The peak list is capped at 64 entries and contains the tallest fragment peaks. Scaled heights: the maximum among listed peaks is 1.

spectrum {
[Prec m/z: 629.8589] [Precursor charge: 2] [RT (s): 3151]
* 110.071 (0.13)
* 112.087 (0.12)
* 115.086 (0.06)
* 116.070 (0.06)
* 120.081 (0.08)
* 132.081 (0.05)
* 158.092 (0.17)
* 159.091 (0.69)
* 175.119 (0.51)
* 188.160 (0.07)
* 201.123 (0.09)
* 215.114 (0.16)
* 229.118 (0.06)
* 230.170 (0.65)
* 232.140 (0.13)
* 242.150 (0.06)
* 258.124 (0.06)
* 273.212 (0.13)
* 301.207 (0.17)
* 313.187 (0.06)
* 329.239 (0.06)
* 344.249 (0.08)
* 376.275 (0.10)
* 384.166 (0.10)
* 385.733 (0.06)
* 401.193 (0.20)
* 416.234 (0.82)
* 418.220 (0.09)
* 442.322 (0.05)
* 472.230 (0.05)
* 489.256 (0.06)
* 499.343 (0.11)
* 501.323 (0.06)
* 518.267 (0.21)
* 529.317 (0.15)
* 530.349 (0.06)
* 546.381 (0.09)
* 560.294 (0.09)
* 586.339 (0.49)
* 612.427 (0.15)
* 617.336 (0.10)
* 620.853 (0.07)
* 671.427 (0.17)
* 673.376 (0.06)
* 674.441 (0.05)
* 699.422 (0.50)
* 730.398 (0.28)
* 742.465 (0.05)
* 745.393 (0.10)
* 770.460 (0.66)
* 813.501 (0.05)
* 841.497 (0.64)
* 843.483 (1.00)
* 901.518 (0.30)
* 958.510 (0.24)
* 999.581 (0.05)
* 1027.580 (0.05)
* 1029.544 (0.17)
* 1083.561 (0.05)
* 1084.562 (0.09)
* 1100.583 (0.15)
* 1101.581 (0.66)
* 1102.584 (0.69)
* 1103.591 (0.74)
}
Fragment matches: y1 +R at 175.119, y2 +G at 232.140, y3 +W at 418.220, y4 +A at 489.256, y5 +A at 560.294, y6 +L at 673.376, y7 +G at 730.398, y8 +I at 843.483, y9 +D at 958.510, b1 +[TMT6plex]-A at 301.207, b2 +D at 416.234, b3 +I at 529.317, b4 +G at 586.339, b5 +L at 699.422, b6 +A at 770.460, b7 +A at 841.497, b8 +W at 1027.580, y1-NH3 at 158.092, y2-NH3 at 215.114, y3-NH3 at 401.193, y4-NH3 at 472.230, a1 at 273.212, a3 at 501.323, a5 at 671.427, a6 at 742.465, a7 at 813.501, a8 at 999.581, precursor-H2O^2 at 620.853, int DI-CO at 201.123, int DI at 229.118, int GLA at 242.150, int AW at 258.124, int GLAA at 313.187, imm. R-NH3 at 112.087, imm. W at 159.091, whole tag at 230.170
Proposed peptide: [TMT6plex]-ADIGLAAWGR 99%
Modified residues: a TMT 6/10/11-plex tag on the N-terminus | Elemental formula: C54[13C]4H92N15[15N]O15 | Calculated monoisotopic mass: 1257.7033 Da | Explained intensity: 66% | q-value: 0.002 | Neutral mass: 1257.703 Da | Peptide ends: one end was not made by the enzyme | Order taken from the database: none

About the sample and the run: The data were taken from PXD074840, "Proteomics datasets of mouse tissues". The sample originates from Mus musculus. Sample details: strain: C57BL/6N; sex: male and female mixed in TMT set. For digestion, trypsin was used. Instrument: Orbitrap Exploris 240, HCD.